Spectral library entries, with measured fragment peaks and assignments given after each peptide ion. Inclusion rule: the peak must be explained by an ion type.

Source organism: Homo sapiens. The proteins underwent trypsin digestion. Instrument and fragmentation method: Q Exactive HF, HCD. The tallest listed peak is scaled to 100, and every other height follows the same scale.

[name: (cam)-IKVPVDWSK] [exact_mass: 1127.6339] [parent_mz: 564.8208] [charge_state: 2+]
129.103;71(y1-H2O) 130.087;15(y1-NH3) 143.119;100(a1) 147.113;41(y1) 159.092;27(imm(W)) 234.145;34(y2)
299.208;24(b2) 398.277;12(b3) 731.371;66(y6) 830.440;40(y7) 958.544;15(y8)
$$$$
Certainty: fairly high, 90%

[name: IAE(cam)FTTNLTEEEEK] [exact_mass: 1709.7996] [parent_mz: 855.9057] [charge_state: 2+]
120.081;11(imm(F)) 129.103;23(y1-H2O) 147.113;17(y1) 157.134;31(a2) 185.129;28(b2) 216.100;10(internal TN)
230.113;33(internal AE(cam)-CO) 258.110;42(internal AE(cam)) 258.147;16(y2-H2O) 276.157;19(y2) 306.146;19(internal E(cam)F-CO) 334.140;9(internal E(cam)F)
371.193;100(b3) 387.188;10(y3-H2O) 534.240;24(y4) 663.284;29(y5) 746.326;13(y6-H2O) 764.329;69(y6)
877.415;30(y7) 991.457;34(y8) 1092.505;54(y9) 1175.551;8(y10-H2O) 1176.527;10(y10-NH3) 1193.559;80(y10)
1323.605;11(y11-NH3) 1340.619;81(y11) 1526.695;15(y12)
$$$$
Certainty: fairly high, 90%